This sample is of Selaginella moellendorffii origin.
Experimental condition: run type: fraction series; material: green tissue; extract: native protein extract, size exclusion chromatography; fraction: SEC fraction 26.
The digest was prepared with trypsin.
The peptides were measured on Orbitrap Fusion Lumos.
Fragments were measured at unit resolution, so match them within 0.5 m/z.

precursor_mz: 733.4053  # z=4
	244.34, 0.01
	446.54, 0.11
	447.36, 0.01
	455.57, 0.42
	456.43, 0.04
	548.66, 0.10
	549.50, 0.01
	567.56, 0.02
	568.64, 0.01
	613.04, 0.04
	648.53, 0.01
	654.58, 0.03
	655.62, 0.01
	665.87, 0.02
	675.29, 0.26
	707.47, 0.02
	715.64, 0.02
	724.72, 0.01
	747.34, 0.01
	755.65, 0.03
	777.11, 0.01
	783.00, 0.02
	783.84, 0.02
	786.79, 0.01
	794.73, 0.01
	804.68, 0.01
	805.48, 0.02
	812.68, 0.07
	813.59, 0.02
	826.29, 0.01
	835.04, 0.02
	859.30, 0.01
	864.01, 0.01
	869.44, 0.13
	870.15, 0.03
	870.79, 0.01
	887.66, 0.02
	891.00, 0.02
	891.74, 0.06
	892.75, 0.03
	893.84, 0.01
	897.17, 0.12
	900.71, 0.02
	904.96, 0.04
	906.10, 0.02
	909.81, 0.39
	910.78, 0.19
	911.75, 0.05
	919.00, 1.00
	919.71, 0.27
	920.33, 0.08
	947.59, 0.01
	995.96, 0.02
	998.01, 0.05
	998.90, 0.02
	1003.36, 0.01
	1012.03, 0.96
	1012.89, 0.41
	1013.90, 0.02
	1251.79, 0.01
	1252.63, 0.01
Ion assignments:
ion	m/z
y(5)	567.56
y(6)	654.58
y(7)	755.65
y(8)	812.68
y(9)	909.81
y(9)^2	455.57
y(10)^2	548.66
b(16)^2	869.44
b(17)^2	919.00
b(17)^3	613.04
b(18)^2	1012.03
b(19)^3	707.47
y(9)-H2O	891.74
y(9)-H2O^2	446.54
y(5)+i	568.64
y(6)+i	655.62
y(8)+i	813.59
y(9)+i	910.78
ID: GKPIAESAIIVHYIDEVWPGTSPLLPK (prob. 90%)
Elemental formula: C138H216N32O38; Calculated monoisotopic mass: 2929.5953 Da; Cleavages seen: 7 of 26; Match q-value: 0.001; Observed mass: 2929.592 Da; Stretches of unproven order: G1-E16, P23-K27